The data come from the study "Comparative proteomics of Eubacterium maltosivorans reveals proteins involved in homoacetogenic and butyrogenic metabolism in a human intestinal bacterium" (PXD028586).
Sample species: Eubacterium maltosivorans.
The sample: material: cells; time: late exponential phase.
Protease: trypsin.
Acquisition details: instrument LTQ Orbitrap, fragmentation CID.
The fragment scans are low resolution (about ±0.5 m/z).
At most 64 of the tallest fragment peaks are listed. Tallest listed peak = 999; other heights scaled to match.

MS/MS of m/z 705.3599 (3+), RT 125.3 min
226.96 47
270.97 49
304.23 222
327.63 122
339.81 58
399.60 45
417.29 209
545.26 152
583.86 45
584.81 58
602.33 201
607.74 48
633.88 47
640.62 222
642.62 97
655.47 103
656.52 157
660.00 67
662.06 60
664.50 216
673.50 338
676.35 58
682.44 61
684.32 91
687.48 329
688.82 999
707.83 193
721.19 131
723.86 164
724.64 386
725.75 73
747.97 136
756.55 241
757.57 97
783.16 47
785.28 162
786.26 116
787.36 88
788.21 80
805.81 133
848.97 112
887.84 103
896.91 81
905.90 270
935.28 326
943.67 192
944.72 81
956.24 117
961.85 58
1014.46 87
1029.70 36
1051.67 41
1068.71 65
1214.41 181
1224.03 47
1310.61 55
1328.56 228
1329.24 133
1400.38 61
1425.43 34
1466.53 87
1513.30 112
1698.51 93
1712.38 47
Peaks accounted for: y2 304.23 | y3 417.29 | y4 545.26 | y5 602.33 | y6 673.50 | b13²⁺ 721.19 | b14-H2O²⁺ 747.97 | b15²⁺ 785.28 | b17-H2O²⁺ 896.91 | b17²⁺ 905.90 | b9 1014.46 | y9 1029.70 | b11 1214.41 | b12-H2O 1310.61 | b12 1328.56
Interpretation: NIDMDAQLIAENIAGQLER
Estimated probability: 0.99
Competing matches: n/a
PTMs: none | Chemical formula: C88H148N26O32S | Calculated monoisotopic mass: 2113.0474 Da | Mass error: +5.0 ppm | Explained intensity: 28% | Backbone bonds with an ion: 9 of 18 | Protein match: Small ribosomal subunit protein uS3 (rpsC, A0A4P9C8C9) | Residues: 108-126 | Observed mass: 2113.058 Da | Stretches of unproven order: N1-I9, E18-R19